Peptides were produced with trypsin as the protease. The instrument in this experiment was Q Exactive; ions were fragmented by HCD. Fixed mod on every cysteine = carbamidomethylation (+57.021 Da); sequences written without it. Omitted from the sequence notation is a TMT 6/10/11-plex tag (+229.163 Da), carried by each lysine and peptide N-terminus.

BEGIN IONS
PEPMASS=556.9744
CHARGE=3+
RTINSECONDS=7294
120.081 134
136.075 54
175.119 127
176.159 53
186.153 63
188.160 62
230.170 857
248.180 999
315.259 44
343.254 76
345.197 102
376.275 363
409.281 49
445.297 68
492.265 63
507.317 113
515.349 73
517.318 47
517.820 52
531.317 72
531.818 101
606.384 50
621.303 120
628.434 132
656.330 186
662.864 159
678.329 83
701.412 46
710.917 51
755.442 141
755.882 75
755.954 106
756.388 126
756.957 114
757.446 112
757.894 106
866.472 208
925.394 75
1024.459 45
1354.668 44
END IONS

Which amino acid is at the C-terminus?
It is lysine (K).

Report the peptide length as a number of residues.
Residues: 10.

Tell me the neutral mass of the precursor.
1667.901 Da, found by subtracting 1.00728 from the m/z and multiplying the difference by 3.

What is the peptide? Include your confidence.
DFEGCSVLRK [99%]

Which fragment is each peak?
120.081 = immonium F | 230.170 = intact tag | 345.197 = b1 | 376.275 = y1 | 492.265 = b2 | 515.349 = y2-NH3 | 621.303 = b3 | 628.434 = y3-NH3 | 662.864 = y9++ | 678.329 = b4 | 925.394 = b6 | 1024.459 = b7

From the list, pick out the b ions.
b1, b2, b3, b4, b6 and b7.